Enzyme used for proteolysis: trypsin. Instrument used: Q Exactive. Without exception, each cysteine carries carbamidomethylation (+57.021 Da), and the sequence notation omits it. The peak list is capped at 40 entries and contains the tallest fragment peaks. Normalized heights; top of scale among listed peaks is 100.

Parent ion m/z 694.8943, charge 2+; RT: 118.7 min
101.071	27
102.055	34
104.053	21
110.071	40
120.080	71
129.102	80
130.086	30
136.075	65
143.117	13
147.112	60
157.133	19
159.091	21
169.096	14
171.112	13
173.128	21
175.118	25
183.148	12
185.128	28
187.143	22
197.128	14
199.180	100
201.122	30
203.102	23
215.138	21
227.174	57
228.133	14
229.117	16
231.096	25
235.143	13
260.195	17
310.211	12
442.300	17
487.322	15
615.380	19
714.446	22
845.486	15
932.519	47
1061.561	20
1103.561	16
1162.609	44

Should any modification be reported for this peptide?
None.

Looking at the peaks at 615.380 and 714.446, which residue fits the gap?
Between the peaks lies a gap of 99.066, matching valine (V), for which the residue mass is 99.068.

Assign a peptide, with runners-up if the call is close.
ILTESMVQNLIK (firm, 99%)

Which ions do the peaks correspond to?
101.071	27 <Imm-Q>
102.055	34 <Imm-E>
104.053	21 <Imm-M>
110.071	40 <n/a>
120.080	71 <n/a>
129.102	80 <y1-H2O>
130.086	30 <y1-NH3>
136.075	65 <n/a>
143.117	13 <n/a>
147.112	60 <y1>
157.133	19 <n/a>
159.091	21 <n/a>
169.096	14 <n/a>
171.112	13 <n/a>
173.128	21 <n/a>
175.118	25 <n/a>
183.148	12 <n/a>
185.128	28 <n/a>
187.143	22 <internal LT-CO>
197.128	14 <internal LT-H2O>
199.180	100 <a2>
201.122	30 <n/a>
203.102	23 <internal TE-CO>
215.138	21 <internal LT>
227.174	57 <b2>
228.133	14 <internal VQ>
229.117	16 <n/a>
231.096	25 <internal TE>
235.143	13 <n/a>
260.195	17 <y2>
310.211	12 <b3-H2O>
442.300	17 <n/a>
487.322	15 <y4>
615.380	19 <y5>
714.446	22 <y6>
845.486	15 <y7>
932.519	47 <y8>
1061.561	20 <y9>
1103.561	16 <n/a>
1162.609	44 <y10>

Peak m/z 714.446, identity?
m/z 714.446, ion y6, the last 6 residues (VQNLIK), charge 1+.

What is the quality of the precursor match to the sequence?
The m/z calculates to 694.8945, so the error is -0.3 ppm.

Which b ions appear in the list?
b2.

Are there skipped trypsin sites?
No missed sites.